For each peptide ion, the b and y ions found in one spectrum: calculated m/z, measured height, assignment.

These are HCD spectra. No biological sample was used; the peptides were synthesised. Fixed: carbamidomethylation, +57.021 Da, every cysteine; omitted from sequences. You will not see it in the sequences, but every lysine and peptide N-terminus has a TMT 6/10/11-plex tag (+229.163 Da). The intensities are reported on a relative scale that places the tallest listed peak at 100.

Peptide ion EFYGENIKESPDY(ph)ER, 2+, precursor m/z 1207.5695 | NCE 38
175.119 71 y1
304.162 10 y2
359.213 100 b1
506.281 59 b2
547.191 98 y3
662.218 7 y4
666.805 7 y8^2
669.345 35 b3
720.400 8 b8^2
726.366 17 b4
759.271 41 y5
780.369 5 y10^2
784.922 9 b9^2
828.438 11 b10^2
846.303 55 y6
855.409 33 b5
934.478 24 b12^2
954.933 7 y13^2
969.452 41 b6
1028.467 7 y14^2
1082.536 25 b7
1120.514 7 b14^2
1332.603 11 y8
1439.793 19 b8
1559.730 6 y10
1568.836 20 b9
1655.868 7 b10
1867.948 11 b12

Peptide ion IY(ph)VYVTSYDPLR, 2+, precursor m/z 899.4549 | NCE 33
175.119 14 y1
343.254 10 b1
385.256 100 y3
500.283 1 y4
586.284 6 b2
663.346 1 y5
685.352 8 b3
750.378 2 y6
848.416 8 b4
851.426 5 y7
947.484 11 b5
950.494 2 y8
1048.532 1 b6
1113.557 3 y9
1212.626 2 y10
1413.654 27 b9
1455.656 3 y11
1623.791 1 b11

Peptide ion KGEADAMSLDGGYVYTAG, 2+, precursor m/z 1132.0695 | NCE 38
147.076 1 y2
248.124 2 y3
411.187 1 y4
587.428 11 b1
644.450 2 b2
681.379 15 b9^2
738.892 70 b10^2
767.403 44 b11^2
773.492 7 b3
795.914 100 b12^2
844.529 4 b4
877.445 23 b13^2
926.979 4 b14^2
959.556 25 b5
1030.593 9 b6
1161.634 11 b7
1248.666 6 b8
1361.750 2 b9
1476.777 4 b10
1590.820 4 b12

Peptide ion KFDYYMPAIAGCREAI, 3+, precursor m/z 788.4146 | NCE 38
294.218 3 b1^2
367.752 1 b2^2
425.265 100 b3^2
488.283 1 y4
506.797 43 b4^2
529.277 3 y10^2
587.428 4 b1
588.329 61 b5^2
648.313 1 y5
653.849 34 b6^2
702.375 4 b7^2
705.335 11 y6
737.894 17 b8^2
776.372 23 y7
794.436 3 b9^2
829.954 2 b10^2
849.523 11 b3
889.456 12 y8
960.493 13 y9
1012.587 8 b4
1057.546 54 y10
1175.650 9 b5
1188.586 8 y11
1306.691 5 b6
1351.650 3 y12
1514.713 5 y13

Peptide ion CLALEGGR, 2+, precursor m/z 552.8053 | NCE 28
175.119 27 y1
289.162 100 y3
390.201 23 b1
418.204 4 y4
503.285 13 b2
531.289 14 y5
574.322 31 b3
602.326 15 y6
687.406 24 b4
715.410 15 y7
816.449 59 b5
873.470 6 b6
930.492 13 b7

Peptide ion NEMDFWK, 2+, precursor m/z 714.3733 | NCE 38
344.213 34 b1
376.276 61 y1
473.256 45 b2
562.355 32 y2
604.296 16 b3
709.423 53 y3
719.323 100 b4
824.450 13 y4
866.392 25 b5
955.491 11 y5
1052.471 8 b6
1084.533 6 y6

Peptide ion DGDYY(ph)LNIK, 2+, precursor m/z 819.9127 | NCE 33
345.197 89 b1
376.276 82 y1
402.219 9 b2
489.360 28 y2
517.246 100 b3
603.403 25 y3
680.309 17 b4
716.487 18 y4
923.339 15 b5
959.516 8 y5
1036.423 14 b6
1122.580 39 y6
1150.466 25 b7
1237.607 4 y7
1263.550 18 b8
1294.628 33 y8